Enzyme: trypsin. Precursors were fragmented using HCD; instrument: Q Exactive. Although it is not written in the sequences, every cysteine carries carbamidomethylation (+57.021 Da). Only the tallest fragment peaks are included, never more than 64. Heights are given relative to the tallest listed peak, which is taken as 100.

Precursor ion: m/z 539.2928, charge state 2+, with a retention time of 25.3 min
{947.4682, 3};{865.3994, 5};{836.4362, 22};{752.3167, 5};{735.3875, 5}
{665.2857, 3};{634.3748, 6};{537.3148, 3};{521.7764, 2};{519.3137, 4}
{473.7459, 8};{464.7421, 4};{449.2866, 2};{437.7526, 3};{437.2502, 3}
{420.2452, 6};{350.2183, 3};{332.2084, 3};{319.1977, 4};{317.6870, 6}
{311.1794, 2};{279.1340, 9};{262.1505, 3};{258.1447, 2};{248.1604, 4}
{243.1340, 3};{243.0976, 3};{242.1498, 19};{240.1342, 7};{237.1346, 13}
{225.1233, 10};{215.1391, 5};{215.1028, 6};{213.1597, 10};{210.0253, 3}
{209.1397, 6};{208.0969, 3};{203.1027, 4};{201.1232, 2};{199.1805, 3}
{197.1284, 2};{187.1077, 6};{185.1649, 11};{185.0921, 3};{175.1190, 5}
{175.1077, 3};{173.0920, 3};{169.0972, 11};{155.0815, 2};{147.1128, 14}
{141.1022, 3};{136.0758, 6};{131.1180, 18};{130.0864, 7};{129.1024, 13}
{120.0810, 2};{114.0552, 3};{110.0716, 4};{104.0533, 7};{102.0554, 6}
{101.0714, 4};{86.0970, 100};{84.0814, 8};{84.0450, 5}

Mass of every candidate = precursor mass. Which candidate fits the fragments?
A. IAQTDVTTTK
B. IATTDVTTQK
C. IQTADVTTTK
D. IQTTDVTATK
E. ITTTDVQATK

The answer is IQTTDVTATK, option D. b and y ions matched in the spectrum: 2 for A, 1 for B, 5 for C, 8 for D and 4 for E.

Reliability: 0.99
Peak labels: 84.05 imm(Q-NH3); 84.08 imm(K-NH3); 86.10 imm(L/I); 101.07 imm(Q); 129.10 y(1)-H2O; 130.09 y(1)-NH3; 147.11 y(1); 155.08 int(TA-H2O); 173.09 int(TA); 175.11 int(TT-CO); 185.09 int(TT-H2O); 187.11 int(DV-CO); 201.12 int(VT); 203.10 int(TT); 215.10 int(DV); 225.12 b(2)-NH3; 242.15 b(2); 248.16 y(2); 319.20 y(3); 420.25 y(4); 473.75 y(9)-H2O²⁺; 519.31 y(5); 735.39 y(7); 836.44 y(8); 947.47 y(9)-NH3